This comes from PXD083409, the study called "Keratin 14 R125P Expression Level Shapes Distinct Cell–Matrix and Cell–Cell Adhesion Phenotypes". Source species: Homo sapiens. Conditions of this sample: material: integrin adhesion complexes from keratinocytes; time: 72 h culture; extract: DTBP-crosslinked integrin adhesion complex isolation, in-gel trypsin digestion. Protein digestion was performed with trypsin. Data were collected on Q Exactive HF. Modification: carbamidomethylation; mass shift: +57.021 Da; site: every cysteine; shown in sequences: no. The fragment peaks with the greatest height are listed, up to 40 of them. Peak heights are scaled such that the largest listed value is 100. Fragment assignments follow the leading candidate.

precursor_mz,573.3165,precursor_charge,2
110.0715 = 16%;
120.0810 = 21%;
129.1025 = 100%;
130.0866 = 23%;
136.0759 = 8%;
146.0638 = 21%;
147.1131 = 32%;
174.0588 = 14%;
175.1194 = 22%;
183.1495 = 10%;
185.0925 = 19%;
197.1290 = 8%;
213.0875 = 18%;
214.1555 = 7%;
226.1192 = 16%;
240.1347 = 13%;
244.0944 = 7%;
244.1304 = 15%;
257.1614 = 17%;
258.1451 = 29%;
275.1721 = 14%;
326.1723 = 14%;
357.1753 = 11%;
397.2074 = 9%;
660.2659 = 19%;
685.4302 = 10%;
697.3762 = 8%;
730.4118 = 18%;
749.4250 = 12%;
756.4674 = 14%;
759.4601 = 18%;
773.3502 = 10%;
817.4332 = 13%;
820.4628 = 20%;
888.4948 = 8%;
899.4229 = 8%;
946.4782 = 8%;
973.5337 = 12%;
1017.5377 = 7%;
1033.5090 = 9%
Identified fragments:
129.1025	y1-H2O
130.0866	y1-NH3
147.1131	y1
185.0925	a2
213.0875	b2
326.1723	b3
397.2074	b4
685.4302	y6-CH4SO
749.4250	y6
756.4674	y7-CH4SO
820.4628	y7
Possible sequences:
- DPLAVDKIM(ox)K (prob. 90%)
Modified residues: oxidation on M9 | Calculated mass: 1144.6162 Da | Precursor error: +2.0 ppm | Matched intensity: 41% | Protein: Protein S100-A10 (S100A10, P60903) | Residues: 48-57